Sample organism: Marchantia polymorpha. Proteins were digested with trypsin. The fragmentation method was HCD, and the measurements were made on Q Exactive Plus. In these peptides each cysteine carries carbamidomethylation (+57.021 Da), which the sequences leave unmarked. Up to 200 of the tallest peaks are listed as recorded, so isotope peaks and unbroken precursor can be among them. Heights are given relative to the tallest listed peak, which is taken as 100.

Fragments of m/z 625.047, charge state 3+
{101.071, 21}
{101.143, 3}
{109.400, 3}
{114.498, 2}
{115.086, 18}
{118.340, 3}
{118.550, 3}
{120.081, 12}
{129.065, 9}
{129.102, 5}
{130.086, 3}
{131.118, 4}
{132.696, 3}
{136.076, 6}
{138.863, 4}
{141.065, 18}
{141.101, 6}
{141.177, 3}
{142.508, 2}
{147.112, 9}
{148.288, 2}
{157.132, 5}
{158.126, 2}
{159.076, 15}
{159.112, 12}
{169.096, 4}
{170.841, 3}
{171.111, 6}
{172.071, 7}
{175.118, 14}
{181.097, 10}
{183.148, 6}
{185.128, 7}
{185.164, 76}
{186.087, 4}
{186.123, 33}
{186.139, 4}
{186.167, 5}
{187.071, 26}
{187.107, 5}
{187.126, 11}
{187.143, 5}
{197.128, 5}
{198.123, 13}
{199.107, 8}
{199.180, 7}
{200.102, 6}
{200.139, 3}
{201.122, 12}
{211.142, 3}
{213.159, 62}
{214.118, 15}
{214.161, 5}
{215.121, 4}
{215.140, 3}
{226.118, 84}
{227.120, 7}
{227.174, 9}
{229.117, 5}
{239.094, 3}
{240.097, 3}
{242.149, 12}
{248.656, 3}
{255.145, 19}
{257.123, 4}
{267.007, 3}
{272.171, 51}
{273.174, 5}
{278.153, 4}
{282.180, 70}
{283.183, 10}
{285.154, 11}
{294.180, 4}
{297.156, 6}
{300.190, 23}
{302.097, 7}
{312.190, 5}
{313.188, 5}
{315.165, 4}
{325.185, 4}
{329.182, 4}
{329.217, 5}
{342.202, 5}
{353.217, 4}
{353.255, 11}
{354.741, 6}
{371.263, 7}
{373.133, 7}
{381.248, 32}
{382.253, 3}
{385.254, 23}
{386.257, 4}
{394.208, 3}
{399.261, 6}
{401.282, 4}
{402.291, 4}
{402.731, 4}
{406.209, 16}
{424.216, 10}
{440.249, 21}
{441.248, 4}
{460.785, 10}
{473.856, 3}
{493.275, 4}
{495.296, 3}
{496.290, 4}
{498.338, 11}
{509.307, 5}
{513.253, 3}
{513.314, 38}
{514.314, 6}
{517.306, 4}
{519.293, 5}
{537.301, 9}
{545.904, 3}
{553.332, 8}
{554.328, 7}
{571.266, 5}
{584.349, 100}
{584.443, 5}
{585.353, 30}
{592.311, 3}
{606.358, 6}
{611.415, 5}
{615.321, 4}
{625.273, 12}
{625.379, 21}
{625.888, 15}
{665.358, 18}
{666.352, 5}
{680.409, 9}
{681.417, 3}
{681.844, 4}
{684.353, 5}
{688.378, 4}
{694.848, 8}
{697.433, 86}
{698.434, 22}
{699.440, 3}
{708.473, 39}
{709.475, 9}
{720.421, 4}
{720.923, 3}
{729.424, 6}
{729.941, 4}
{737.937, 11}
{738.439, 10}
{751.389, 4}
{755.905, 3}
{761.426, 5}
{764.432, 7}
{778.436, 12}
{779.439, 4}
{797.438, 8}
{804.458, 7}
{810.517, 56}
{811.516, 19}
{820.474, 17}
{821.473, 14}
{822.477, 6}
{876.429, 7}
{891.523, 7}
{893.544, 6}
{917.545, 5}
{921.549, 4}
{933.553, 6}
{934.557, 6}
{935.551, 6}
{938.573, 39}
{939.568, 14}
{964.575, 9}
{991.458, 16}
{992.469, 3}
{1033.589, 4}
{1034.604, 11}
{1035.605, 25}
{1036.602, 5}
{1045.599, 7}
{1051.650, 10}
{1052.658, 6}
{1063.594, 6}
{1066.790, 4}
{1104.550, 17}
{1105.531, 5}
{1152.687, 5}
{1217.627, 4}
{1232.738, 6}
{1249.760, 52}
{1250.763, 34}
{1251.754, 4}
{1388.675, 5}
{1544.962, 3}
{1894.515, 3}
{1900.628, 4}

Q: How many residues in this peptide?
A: Its length is 17 residues.

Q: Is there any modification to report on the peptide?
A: No modifications to list.

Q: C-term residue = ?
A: Arginine (R).

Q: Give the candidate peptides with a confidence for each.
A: VLSVPQPTLQLLAQIPR (99%)

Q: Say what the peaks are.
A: 101.07 is imm Q, 157.13 is internal LA-CO, 159.11 is internal SV-CO, 169.10 is internal SV-H2O, 171.11 is internal PT-CO, 175.12 is y1, 181.10 is internal PT-H2O, 183.15 is internal IP-CO, 185.13 is internal LA, 185.16 is a2, 187.11 is internal SV, 187.14 is internal TL-CO, 197.13 is internal VP, 198.12 is internal PQ-CO, 199.11 is internal PT, 199.18 is internal LL-CO, 200.10 is internal AQ, 201.12 is internal LS, 211.14 is internal IP, 213.16 is b2, 214.16 is b2 iso1, 215.14 is internal TL, 226.12 is internal PQ, 227.12 is internal PQ iso1, 227.17 is internal LL, 242.15 is internal LQ, 255.15 is y2-NH3, 272.17 is y2, 273.17 is y2 iso1, 282.18 is b3-H2O, 283.18 is b3-H2O iso1, 294.18 is internal PTL-H2O, 300.19 is b3, 312.19 is internal PTL, 313.19 is internal LAQ, 325.19 is internal VPQ, 371.26 is a4, 381.25 is b4-H2O, 382.25 is b4-H2O iso1, 385.25 is y3, 386.26 is y3 iso1, 399.26 is b4, 424.22 is internal PQPT, 440.25 is internal QPTL, 441.25 is internal QPTL iso1, 496.29 is y4-NH3, 513.31 is y4, 514.31 is y4 iso1, 537.30 is internal PQPTL, 553.33 is internal PTLQL, 554.33 is y15+++, 584.35 is y5, 585.35 is y5 iso1, 606.36 is b6-H2O, 665.36 is internal PQPTLQ, 680.41 is y6-NH3, 681.42 is y6-NH3 iso1, 697.43 is y6, 698.43 is y6 iso1, 699.44 is y6 iso2, 729.42 is y13-NH3++, 737.94 is y13++, 738.44 is y13++ iso1, 804.46 is b8-H2O, 810.52 is y7, 811.52 is y7 iso1, 917.55 is b9-H2O, 921.55 is y8-NH3, 935.55 is b9, 938.57 is y8, 939.57 is y8 iso1, 1045.60 is b10-H2O, 1051.65 is y9, 1052.66 is y9 iso1, 1232.74 is y11-NH3, 1249.76 is y11, 1250.76 is y11 iso1